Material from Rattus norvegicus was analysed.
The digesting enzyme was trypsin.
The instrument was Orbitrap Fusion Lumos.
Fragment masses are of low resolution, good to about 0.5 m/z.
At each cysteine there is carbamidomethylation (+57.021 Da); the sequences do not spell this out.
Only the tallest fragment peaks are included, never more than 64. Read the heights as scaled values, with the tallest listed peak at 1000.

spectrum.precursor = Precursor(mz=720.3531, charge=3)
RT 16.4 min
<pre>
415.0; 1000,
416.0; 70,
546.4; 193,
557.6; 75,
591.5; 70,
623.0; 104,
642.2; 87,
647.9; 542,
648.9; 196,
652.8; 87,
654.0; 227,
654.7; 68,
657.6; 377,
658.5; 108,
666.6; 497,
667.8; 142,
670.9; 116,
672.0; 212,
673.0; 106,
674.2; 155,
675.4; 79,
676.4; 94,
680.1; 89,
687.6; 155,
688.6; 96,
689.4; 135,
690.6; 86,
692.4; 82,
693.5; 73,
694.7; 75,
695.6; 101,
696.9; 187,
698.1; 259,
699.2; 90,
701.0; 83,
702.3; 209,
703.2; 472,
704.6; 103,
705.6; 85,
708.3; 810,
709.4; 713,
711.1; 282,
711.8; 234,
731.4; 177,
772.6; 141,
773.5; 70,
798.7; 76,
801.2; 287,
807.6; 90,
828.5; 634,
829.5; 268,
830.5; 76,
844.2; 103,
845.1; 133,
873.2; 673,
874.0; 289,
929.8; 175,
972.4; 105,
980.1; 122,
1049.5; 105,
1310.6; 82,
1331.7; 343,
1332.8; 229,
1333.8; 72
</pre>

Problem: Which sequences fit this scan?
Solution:
1. LSTLGSGGERGGDGSPGGAGATAAR, probability 0.99

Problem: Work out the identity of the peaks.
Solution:
415.0 y10(2+)
546.4 y6
623.0 b14(2+)
654.0 y23(3+)
657.6 b15-H2O(2+)
666.6 b15(2+)
731.4 y9
772.6 y18(2+)
801.2 y19(2+)
807.6 b19(2+)
828.5 y10
829.5 y10 M+1
873.2 y21(2+)
929.8 y22(2+)
972.4 y12
980.1 y23(2+)
1331.7 b15
1332.8 b15 M+1

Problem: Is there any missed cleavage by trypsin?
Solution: Count: 1. Location: after R10.

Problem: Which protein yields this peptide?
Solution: Membrane-associated progesterone receptor component 2 (Pgrmc2, Q5XIU9), residues 10 to 34.

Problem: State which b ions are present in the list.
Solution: b14, b15 and b19.